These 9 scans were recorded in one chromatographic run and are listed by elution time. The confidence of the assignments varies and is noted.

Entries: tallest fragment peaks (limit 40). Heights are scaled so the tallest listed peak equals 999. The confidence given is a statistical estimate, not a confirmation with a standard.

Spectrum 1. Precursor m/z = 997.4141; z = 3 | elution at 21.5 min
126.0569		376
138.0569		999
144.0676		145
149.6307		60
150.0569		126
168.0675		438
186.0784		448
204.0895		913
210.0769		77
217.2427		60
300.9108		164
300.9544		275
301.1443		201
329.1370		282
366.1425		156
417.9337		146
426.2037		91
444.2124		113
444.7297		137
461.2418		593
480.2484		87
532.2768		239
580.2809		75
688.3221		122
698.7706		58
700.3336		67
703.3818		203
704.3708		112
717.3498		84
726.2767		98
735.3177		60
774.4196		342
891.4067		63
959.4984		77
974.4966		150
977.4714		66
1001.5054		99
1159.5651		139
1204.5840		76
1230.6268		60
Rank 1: unidentified
Neutral mass: 2989.220 Da

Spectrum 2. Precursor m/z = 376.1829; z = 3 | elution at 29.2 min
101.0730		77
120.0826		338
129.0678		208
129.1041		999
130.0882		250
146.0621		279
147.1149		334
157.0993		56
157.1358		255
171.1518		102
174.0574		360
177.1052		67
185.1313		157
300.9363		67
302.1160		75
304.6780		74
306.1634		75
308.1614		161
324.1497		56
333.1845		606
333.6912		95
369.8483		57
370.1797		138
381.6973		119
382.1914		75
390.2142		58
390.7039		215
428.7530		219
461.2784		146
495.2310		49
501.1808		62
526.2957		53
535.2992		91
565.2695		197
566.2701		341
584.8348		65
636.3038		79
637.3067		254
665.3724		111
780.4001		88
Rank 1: not identified
Neutral mass: 1125.527 Da

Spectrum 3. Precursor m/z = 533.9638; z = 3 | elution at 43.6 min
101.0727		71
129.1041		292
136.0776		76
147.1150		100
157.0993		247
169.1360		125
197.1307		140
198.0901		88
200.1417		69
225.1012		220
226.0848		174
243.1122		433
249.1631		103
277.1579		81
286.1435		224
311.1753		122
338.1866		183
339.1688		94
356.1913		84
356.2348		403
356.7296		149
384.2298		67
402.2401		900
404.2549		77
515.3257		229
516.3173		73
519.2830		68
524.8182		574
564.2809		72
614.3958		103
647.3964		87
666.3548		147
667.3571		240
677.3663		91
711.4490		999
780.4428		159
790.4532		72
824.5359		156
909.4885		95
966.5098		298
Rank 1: no peptide assigned
Neutral mass: 1598.870 Da

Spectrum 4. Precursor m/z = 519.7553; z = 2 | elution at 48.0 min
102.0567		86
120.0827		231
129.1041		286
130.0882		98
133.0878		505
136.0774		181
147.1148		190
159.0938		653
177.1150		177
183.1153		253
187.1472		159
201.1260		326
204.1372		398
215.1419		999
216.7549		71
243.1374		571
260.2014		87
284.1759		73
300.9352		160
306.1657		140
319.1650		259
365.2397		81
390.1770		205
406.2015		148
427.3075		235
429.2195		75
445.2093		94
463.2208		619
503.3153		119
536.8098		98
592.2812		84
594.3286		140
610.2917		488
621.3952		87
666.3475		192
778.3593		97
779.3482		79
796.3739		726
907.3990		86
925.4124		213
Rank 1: no reliable match
Neutral mass: 1037.496 Da

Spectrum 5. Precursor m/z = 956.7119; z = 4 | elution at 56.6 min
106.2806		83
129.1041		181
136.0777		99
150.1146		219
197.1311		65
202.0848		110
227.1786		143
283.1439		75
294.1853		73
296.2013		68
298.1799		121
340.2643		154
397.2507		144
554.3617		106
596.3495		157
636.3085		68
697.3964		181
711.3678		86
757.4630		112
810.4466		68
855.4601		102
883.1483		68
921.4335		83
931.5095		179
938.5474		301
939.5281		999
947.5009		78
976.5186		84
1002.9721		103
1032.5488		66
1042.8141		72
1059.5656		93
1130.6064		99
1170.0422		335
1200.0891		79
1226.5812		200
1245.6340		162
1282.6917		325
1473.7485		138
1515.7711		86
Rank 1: unassigned
Neutral mass: 3822.818 Da

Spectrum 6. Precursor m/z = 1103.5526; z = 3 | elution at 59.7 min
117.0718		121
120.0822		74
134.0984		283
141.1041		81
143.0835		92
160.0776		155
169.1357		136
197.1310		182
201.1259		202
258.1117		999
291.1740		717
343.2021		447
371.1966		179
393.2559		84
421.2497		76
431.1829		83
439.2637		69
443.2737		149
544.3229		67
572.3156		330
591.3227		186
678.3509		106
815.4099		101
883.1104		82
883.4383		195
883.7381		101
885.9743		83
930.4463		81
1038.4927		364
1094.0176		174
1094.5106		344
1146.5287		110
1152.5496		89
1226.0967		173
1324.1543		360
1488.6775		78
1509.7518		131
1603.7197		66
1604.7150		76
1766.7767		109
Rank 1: no peptide assigned
Neutral mass: 3307.636 Da

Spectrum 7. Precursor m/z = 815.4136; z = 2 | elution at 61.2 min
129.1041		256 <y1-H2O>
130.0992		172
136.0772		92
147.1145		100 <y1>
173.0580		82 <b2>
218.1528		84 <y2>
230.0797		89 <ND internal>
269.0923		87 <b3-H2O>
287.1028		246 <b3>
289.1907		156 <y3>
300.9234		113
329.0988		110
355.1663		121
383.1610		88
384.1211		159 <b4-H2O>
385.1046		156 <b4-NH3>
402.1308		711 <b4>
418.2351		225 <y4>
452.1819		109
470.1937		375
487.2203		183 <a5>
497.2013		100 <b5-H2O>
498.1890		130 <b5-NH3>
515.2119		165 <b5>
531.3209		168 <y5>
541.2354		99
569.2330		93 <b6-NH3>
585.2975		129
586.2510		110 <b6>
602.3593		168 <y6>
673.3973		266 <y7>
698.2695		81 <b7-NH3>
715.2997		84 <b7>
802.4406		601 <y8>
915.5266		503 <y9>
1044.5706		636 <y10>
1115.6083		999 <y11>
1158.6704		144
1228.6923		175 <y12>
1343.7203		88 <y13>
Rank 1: DGNDLAEIEAAIEAAK (almost certain)
Molecular formula: C68H112N18O28
Protein match: Transketolase (tkt, A0AAW9JZU0)
Organism: Carnobacterium maltaromaticum
Neutral mass: 1628.813 Da
Residues the ladder does not order: D1-G2

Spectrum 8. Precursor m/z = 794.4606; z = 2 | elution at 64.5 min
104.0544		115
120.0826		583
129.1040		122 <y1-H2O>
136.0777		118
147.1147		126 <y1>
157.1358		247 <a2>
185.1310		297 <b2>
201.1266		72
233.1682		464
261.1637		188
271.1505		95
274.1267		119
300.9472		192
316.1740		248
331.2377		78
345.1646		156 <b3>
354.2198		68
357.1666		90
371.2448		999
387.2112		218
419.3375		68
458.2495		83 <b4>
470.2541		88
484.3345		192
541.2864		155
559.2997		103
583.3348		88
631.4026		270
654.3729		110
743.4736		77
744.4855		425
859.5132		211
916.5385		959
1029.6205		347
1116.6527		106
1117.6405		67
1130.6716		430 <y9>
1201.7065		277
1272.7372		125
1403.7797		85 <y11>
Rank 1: ALC(+57.02)LKNRLTLEEK (about even)
Neutral mass: 1586.907 Da

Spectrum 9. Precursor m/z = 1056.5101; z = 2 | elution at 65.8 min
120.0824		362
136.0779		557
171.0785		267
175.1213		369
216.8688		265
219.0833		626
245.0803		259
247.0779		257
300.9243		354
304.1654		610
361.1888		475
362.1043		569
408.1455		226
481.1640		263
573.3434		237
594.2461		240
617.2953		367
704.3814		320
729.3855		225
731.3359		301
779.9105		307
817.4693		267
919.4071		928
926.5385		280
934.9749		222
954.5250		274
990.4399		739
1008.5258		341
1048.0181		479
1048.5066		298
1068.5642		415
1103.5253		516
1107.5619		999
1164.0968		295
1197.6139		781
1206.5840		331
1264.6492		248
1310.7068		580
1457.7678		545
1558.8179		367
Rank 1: no confident match
Neutral mass: 2111.006 Da

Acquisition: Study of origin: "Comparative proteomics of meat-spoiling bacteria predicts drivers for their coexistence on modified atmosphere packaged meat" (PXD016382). The digesting enzyme was trypsin. Note that the data were acquired on Q Exactive HF-X with HCD fragmentation.